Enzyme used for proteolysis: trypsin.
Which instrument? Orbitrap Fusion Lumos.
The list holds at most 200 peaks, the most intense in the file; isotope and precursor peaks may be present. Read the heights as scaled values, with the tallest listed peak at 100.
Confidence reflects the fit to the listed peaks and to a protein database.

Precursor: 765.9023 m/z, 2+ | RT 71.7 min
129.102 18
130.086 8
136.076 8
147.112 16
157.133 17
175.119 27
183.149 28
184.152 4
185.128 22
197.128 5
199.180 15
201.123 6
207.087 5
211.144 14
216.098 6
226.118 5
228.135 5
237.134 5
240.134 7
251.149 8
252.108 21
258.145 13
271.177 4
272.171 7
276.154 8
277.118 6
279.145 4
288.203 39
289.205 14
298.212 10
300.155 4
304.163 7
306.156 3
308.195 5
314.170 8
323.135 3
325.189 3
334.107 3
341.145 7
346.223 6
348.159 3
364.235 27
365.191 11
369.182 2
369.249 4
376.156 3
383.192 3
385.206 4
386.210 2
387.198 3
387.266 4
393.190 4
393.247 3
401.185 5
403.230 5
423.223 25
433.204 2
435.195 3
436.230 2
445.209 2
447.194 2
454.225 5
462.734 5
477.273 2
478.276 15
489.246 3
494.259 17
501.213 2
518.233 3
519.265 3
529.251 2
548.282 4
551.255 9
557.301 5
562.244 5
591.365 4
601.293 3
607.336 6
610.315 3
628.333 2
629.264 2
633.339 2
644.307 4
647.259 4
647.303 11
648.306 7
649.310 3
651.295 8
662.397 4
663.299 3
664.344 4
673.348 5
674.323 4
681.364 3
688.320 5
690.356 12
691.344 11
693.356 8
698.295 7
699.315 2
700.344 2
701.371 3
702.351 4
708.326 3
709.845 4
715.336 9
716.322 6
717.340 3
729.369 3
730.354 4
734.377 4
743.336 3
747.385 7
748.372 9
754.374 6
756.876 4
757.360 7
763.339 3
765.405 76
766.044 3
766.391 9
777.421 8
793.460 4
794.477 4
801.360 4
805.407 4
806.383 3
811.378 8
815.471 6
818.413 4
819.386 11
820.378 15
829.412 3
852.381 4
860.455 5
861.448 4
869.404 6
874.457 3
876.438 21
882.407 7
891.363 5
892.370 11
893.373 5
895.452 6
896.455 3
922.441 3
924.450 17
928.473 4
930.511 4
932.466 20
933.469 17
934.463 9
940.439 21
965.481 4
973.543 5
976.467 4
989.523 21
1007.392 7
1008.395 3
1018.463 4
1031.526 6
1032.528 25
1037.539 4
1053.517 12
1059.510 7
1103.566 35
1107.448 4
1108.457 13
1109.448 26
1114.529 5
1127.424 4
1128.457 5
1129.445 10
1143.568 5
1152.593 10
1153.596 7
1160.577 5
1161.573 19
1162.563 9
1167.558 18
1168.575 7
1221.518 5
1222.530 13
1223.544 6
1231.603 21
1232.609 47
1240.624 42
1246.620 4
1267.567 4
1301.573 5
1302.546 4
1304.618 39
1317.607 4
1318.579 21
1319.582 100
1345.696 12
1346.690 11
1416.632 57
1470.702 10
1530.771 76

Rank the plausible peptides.
IIHNLADM[Oxidation]LAFEK
Conf.: 0.99
Also possible: none close

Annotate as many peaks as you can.
- 129.10: y1-H2O
- 130.09: y1-NH3
- 147.11: y1
- 199.18: a2
- 258.15: y2-H2O
- 276.15: y2
- 346.22: b3-H2O
- 364.24: b3
- 369.18: y6-NH3++
- 423.22: y3
- 454.23: b8-NH3++
- 462.73: b8++
- 478.28: b4
- 494.26: y4
- 519.27: b9++
- 591.37: b5
- 607.34: y5
- 628.33: b11++
- 644.31: y11-NH3++
- 662.40: b6
- 700.34: y12-H2O++
- 754.37: y6
- 777.42: b7
- 805.41: y7-CH4SO
- 852.38: y7-NH3
- 860.46: b8-CH4SO
- 869.40: y7
- 876.44: y8-CH4SO
- 896.46: a8
- 922.44: y8-H2O
- 924.45: b8
- 940.44: y8
- 973.54: b9-CH4SO
- 989.52: y9-CH4SO
- 1037.54: b9
- 1053.52: y9
- 1103.57: y10-CH4SO
- 1167.56: y10
- 1240.62: y11-CH4SO
- 1304.62: y11
Likely interfering peptide: AIIAEVIEKEEER [z=2] - y1 175.12, b2 185.13, b3 298.21, b4 369.25, y3 433.20, y4 562.24, y7 932.47, y8 1031.53, y9 1160.58, y10 1231.60